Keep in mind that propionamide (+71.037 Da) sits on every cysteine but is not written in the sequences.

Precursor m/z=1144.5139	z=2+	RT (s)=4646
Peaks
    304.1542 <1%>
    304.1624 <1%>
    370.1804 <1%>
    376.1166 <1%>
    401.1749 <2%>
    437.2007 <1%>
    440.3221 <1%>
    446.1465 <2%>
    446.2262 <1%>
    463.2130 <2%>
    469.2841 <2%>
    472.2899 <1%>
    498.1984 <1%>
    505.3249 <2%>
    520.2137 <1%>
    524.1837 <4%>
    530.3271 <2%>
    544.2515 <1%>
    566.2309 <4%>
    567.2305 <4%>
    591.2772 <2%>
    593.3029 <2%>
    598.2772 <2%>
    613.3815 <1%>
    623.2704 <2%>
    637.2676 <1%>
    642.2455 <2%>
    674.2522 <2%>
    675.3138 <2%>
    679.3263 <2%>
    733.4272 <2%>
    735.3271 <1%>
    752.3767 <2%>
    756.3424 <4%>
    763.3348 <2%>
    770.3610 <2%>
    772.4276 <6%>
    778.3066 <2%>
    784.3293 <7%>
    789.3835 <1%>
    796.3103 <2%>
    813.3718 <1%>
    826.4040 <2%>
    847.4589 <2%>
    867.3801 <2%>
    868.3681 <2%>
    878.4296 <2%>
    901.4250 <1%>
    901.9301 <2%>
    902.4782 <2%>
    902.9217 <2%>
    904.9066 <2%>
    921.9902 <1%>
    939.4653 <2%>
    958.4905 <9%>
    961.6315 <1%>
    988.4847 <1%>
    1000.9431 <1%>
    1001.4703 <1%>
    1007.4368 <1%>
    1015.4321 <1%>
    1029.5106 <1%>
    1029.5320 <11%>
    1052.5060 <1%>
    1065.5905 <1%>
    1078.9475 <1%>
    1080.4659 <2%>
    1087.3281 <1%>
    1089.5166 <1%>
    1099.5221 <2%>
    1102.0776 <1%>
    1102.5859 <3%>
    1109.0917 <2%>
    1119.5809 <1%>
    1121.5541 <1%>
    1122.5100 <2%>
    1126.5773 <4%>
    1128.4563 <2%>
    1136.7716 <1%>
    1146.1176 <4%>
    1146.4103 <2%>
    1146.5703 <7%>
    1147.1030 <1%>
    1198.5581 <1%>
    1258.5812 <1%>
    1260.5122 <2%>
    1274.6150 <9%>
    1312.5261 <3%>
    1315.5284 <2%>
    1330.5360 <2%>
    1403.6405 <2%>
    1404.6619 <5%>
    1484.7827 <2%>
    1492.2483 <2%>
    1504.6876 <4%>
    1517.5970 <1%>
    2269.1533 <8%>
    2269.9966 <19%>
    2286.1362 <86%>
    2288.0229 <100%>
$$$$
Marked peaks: {"304.1624": "y2", "530.3271": "y4", "772.4276": "y6", "958.4905": "y8", "1029.5320": "y9", "1274.6150": "y11", "1403.6405": "y12", "1504.6876": "y13", "826.4040": "y14++", "1000.9431": "y17++", "566.2309": "b4", "637.2676": "b5", "784.3293": "b6", "1128.4563": "b9", "1330.5360": "b11", "867.3801": "b7-H2O", "1312.5261": "b11-H2O", "2288.0229": "p"}
Peptide matches:
* LCYDAFTENMAGENQLLER (99%)
PTMs: only the fixed ones
Chemical formula: C97H150N26O34S2
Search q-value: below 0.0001

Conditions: The sample material stems from Homo sapiens. Sample details: material: cerebral cortex; clinical group: chronic traumatic encephalopathy; extract: sarkosyl-insoluble fraction. Cleaved with trypsin. The spectra were recorded on timsTOF Pro.